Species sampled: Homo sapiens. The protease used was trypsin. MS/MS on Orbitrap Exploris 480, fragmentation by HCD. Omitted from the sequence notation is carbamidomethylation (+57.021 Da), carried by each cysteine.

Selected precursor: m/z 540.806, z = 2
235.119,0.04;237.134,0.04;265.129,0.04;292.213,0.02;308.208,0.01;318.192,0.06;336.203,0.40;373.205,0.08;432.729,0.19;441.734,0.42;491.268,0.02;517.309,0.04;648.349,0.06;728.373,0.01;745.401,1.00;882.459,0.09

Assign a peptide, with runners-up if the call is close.
VVHHTGRFK
Match probability: 99%

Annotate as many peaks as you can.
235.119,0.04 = none;237.134,0.04 = b4++;265.129,0.04 = none;292.213,0.02 = none;308.208,0.01 = a3;318.192,0.06 = b3-H2O;336.203,0.40 = b3;373.205,0.08 = y6++;432.729,0.19 = y7-H2O++;441.734,0.42 = y7++;491.268,0.02 = y8++;517.309,0.04 = none;648.349,0.06 = none;728.373,0.01 = y6-NH3;745.401,1.00 = y6;882.459,0.09 = y7

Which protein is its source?
Apolipoprotein A-V (APOA5, Q6Q788), residues 180 to 188.

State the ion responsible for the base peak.
m/z 745.401 represents y6, namely the last 6 residues (HTGRFK), charge 1+.

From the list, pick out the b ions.
b3 and b4.